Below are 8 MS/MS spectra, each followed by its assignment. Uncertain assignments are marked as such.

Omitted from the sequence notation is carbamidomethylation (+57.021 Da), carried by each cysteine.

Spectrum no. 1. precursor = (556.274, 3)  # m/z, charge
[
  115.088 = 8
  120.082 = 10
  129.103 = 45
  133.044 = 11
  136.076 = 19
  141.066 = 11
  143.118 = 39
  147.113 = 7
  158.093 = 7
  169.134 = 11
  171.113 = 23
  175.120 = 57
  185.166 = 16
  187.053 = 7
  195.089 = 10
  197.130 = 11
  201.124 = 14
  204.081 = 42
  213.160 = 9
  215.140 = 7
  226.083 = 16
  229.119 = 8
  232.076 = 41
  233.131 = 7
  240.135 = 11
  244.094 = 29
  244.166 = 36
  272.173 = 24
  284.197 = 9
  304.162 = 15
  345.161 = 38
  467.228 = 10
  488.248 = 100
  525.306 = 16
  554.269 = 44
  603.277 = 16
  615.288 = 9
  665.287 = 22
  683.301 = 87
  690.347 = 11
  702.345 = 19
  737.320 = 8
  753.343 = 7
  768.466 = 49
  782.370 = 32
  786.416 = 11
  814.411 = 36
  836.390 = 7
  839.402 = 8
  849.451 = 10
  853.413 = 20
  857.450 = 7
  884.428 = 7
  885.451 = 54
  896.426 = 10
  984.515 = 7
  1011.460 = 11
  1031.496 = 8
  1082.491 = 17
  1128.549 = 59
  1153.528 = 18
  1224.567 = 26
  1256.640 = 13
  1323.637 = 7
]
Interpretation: not identified
Precursor neutral mass: 1665.800 Da

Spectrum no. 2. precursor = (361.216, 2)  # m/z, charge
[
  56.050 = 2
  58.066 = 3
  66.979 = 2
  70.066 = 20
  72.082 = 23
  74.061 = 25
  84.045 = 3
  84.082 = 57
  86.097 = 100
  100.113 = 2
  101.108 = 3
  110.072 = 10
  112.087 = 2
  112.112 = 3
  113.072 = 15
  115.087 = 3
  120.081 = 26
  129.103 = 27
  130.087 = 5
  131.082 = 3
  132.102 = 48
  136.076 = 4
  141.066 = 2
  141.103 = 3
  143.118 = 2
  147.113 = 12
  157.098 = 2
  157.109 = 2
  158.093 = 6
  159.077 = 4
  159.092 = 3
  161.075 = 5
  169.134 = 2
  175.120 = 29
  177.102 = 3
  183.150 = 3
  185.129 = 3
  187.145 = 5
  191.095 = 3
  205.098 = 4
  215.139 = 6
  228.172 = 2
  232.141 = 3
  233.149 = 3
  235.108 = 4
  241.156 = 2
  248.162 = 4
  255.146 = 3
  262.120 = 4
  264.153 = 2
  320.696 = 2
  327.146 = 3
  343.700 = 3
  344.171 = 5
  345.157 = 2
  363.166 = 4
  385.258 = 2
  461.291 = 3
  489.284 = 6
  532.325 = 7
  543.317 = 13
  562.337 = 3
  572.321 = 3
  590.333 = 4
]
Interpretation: none found
Precursor neutral mass: 720.417 Da

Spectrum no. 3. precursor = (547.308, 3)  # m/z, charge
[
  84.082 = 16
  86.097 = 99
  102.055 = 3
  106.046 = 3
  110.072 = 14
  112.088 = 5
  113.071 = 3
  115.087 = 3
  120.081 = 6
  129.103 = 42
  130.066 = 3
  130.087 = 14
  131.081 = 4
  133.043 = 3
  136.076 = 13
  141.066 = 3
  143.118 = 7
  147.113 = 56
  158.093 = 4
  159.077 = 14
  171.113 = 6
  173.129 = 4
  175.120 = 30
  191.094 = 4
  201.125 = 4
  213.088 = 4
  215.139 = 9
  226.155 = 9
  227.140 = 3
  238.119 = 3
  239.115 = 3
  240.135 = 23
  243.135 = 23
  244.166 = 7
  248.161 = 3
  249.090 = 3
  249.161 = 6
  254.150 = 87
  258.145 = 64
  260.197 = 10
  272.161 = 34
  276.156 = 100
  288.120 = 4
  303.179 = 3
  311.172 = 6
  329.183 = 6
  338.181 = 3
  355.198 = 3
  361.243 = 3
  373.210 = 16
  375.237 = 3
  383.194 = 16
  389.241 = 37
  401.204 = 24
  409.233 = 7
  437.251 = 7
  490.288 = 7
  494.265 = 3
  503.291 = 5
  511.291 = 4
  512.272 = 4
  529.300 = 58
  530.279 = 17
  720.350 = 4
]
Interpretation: not identified
Precursor neutral mass: 1638.902 Da

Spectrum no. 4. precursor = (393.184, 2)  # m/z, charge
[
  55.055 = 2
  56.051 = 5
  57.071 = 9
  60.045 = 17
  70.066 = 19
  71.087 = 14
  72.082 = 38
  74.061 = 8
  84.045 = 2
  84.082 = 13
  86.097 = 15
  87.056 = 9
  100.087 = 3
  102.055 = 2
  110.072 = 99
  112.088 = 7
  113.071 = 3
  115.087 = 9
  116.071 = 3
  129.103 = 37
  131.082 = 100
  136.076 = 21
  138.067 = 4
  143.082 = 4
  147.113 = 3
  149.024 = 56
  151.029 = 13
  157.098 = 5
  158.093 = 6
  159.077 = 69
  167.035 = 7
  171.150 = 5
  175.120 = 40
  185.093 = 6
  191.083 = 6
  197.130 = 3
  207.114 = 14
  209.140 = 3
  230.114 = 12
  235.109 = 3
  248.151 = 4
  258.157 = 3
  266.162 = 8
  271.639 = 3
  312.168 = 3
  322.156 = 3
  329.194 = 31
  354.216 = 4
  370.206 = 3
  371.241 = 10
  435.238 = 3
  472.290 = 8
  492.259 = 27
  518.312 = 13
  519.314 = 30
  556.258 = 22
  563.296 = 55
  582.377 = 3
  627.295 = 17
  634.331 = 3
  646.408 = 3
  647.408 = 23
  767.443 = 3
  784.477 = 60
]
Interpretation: no reliable match
Precursor neutral mass: 784.353 Da

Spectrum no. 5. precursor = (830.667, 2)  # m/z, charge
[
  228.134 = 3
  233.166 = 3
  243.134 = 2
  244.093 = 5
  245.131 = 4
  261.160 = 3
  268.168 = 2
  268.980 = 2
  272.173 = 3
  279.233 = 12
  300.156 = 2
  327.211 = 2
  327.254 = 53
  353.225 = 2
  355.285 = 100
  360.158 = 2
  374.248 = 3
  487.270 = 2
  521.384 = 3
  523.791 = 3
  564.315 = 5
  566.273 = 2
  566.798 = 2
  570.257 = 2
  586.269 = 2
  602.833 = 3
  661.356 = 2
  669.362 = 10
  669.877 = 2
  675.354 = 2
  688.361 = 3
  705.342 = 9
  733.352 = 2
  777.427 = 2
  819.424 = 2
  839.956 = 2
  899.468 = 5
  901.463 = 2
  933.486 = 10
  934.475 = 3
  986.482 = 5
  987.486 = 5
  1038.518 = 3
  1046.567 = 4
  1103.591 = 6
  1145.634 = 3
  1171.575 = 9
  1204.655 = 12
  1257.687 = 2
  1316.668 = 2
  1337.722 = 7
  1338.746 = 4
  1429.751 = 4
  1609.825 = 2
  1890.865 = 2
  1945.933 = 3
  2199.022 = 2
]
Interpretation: no reliable match
Precursor neutral mass: 1659.319 Da

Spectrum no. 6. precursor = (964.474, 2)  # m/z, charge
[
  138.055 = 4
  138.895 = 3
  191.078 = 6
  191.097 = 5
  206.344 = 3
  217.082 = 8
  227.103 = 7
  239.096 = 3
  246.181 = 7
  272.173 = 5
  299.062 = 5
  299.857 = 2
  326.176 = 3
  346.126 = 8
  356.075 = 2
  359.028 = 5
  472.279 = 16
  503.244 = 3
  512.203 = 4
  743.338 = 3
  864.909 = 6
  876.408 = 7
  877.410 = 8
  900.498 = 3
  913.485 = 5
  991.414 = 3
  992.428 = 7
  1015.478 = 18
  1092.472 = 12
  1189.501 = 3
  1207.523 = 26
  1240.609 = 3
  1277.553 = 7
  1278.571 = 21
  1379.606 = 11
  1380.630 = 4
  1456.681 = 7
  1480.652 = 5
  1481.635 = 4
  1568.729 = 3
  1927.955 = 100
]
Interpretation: AKAEGEQAKPEEGMPEVK, 60%
Precursor neutral mass: 1926.933 Da
Labelled peaks:
parent 1927.96
y9 1015.48
y4 472.28
y2 246.18
b14 1456.68
y16(2+) 864.91
b9 913.49

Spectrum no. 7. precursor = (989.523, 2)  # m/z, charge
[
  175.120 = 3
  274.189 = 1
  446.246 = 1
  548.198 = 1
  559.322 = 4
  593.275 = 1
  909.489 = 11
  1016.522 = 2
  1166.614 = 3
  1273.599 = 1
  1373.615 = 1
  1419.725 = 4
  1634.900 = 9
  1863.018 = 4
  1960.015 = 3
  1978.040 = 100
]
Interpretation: DLDAAGLRPVAGPADLEAAR, 90%
Elemental formula: C84H140N26O29
Bond coverage: 6 of 19
Protein: ATPase family associated with various cellular activities (AAA) (SRIMR7_25160, A0ABY3Z588)
Precursor neutral mass: 1977.031 Da
Order taken from the database: L2-D3, A4-R8, V10-D15, L16-A19
Labelled peaks:
parent 1978.04
b9 909.49
y17 1634.90
y19 1863.02
y5 559.32
b15 1419.73
y12 1166.61
y1 175.12

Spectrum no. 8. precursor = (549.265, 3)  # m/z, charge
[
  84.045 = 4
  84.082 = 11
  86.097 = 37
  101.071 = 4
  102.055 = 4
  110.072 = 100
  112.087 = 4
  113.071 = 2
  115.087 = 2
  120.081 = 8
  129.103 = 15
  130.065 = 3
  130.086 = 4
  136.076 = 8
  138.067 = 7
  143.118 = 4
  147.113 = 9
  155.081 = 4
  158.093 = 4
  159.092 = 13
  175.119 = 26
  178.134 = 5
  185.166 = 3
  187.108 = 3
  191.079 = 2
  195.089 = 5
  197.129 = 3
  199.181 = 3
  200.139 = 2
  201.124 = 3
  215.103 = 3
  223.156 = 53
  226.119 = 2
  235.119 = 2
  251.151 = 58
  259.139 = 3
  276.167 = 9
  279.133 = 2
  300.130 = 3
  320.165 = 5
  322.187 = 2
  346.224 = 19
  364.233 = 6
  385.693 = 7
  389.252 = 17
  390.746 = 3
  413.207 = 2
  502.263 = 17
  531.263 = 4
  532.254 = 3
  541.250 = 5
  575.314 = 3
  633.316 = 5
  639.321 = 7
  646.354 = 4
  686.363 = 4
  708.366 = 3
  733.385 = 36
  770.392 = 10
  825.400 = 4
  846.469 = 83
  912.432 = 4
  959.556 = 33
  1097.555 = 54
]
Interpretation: HPATEPPDLSDVPDR, 60%
Precursor neutral mass: 1644.773 Da
Labelled peaks:
imm. H 110.07
imm. L/I 86.10
y1 175.12
imm. E 102.06
y1-NH3 158.09
imm. R-NH3 112.09
imm. E-H2O 84.05
b2 235.12

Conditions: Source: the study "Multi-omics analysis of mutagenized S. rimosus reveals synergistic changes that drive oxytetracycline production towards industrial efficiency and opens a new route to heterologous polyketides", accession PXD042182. The sample originates from Streptomyces rimosus subsp. rimosus. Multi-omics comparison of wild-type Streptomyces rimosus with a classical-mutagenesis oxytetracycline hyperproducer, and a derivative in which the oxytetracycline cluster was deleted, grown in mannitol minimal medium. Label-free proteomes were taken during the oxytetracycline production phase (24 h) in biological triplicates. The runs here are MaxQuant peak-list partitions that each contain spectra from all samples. The peptides result from digestion with trypsin. MS instrument: Q Exactive HF. Fragment peaks have been charge-reduced to 1+ wherever their charge could be determined.